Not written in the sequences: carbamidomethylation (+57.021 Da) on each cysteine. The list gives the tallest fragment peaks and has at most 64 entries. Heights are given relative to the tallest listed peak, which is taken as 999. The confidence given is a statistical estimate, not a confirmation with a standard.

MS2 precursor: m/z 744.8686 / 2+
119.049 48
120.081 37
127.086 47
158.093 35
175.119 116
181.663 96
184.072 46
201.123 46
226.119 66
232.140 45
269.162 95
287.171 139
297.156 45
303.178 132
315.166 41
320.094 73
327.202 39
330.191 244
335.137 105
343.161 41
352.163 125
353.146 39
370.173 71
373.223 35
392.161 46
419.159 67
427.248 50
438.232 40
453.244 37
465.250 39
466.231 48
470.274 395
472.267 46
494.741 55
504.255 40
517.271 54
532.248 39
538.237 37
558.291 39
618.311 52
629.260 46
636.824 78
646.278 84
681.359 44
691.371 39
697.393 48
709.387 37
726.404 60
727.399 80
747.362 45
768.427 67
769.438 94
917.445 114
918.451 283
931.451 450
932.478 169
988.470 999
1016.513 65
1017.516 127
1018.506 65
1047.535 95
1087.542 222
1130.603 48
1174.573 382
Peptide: GSGISVGPSETVDAGR
Match probability: 99%
Modifications: none; Chemical formula: C60H101N19O25; Calculated monoisotopic mass: 1487.7216 Da; Protein: VWA domain-containing protein (Rv2425c, P71923); Species: Mycobacterium tuberculosis
Marked peaks: 158.093 (y1-17), 175.119 (y1), 184.072 (b3-18), 201.123 (int IS), 232.140 (y2), 287.171 (a4), 297.156 (b4-18), 303.178 (y3), 315.166 (b4), 343.161 (int VDAG), 466.231 (y9^2), 494.741 (y10^2), 517.271 (y5), 558.291 (b7), 747.362 (y7), 931.451 (y9), 988.470 (y10), 1087.542 (y11), 1174.573 (y12)

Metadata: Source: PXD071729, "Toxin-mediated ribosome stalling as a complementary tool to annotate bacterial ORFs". Species: Mycobacterium tuberculosis H37Rv. Proteolysis was carried out with trypsin. Analysis was carried out on Orbitrap Eclipse.